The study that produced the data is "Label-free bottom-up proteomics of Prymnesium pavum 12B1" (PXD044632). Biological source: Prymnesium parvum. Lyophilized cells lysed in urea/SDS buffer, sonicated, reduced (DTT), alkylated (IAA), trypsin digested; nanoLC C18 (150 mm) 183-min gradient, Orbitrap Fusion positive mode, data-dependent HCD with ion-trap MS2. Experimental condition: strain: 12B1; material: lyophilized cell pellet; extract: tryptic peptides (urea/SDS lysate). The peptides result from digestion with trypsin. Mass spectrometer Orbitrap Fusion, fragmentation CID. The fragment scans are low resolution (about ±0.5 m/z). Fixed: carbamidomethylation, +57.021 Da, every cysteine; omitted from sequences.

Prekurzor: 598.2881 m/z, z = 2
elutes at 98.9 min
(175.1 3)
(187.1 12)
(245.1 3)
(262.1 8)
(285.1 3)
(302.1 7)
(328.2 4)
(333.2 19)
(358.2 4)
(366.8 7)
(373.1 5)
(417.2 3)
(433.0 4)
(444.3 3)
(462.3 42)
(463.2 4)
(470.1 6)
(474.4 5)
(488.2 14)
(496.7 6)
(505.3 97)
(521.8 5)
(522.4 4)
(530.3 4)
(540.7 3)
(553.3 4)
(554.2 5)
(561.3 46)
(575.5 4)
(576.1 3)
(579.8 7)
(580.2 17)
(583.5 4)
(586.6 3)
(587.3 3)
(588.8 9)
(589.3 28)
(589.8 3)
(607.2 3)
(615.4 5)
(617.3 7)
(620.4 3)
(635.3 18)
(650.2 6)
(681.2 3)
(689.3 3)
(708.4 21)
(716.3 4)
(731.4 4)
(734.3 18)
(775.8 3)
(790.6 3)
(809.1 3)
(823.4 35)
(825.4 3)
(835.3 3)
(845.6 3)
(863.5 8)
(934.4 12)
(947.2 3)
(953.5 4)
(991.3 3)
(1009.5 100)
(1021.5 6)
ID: SVWDFVEASR, probability 99%
Calculated mass: 1194.5669 Da; Explained intensity: 73%; Cleavages seen: 8 of 9; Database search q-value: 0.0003; Source protein: ABC transporter domain-containing protein (AB1Y20_000011, A0AB34K776); Protein's organism: Prymnesium parvum; Observed mass: 1194.562 Da; Order not shown by the fragments: S1-V2
Fragment matches: 175.1 [y1], 187.1 [b2], 262.1 [y2], 333.2 [y3], 373.1 [b3], 462.3 [y4], 463.2 [y4 M+1], 488.2 [b4], 505.3 [y8²⁺], 561.3 [y5], 589.3 [parent-H2O²⁺], 617.3 [b5-H2O], 635.3 [b5], 708.4 [y6], 716.3 [b6-H2O], 734.3 [b6], 823.4 [y7], 863.5 [b7], 934.4 [b8], 1009.5 [y8], 1021.5 [b9]